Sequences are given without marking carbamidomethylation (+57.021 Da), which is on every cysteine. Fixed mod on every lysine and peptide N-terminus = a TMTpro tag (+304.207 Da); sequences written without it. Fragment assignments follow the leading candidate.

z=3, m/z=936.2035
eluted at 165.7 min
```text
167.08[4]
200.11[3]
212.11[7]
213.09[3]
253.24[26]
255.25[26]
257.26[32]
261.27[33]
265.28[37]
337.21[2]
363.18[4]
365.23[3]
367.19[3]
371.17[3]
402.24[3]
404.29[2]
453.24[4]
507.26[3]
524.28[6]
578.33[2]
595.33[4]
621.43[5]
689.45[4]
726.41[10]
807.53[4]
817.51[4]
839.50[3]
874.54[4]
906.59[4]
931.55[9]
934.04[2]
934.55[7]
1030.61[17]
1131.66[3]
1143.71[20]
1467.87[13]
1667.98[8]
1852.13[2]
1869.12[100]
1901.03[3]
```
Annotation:
621.43,y3
807.53,y5
906.59,y6
1131.66,b8
Proposed sequence: DTTPLSVLCGPDIQVVSVGIK
Confidence: 0.60
Neutral mass: 2805.589 Da

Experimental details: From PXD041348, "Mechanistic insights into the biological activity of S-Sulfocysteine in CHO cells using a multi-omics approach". organism=Cricetulus griseus. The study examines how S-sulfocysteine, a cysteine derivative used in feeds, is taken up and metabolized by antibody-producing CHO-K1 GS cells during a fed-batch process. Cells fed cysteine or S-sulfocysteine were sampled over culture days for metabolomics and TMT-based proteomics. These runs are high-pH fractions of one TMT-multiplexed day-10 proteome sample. Recorded for this sample: run type: fraction series; strain: CHO-K1 GS; material: cells; extract: tryptic peptides, high pH reversed-phase fraction; fraction: fraction 4. Enzyme: trypsin. The mass spectrometer was timsTOF Pro.